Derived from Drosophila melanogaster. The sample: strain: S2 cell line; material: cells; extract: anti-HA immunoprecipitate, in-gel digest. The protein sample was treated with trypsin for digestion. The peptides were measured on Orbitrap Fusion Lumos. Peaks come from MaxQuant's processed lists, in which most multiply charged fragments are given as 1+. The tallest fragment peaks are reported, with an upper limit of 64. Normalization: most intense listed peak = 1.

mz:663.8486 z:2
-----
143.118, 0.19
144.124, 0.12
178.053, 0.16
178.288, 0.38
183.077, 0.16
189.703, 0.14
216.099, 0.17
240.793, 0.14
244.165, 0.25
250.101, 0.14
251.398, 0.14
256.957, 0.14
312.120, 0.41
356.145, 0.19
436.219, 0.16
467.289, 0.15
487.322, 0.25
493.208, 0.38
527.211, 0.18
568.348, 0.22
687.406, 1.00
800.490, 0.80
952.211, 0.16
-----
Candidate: (pyro)-QAESQIAELQVK
Certainty: 90%
Chemical formula: C57H95N15O21
Theoretical neutral mass: 1325.6827 Da
Intensity explained: 49%
Cleavages seen: 5 of 11
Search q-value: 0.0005
Annotation: y4 (487.322) | y6 (687.406) | y7 (800.490) | b2 (183.077) | b3 (312.120) | b5 (527.211) | internal SQ (216.099)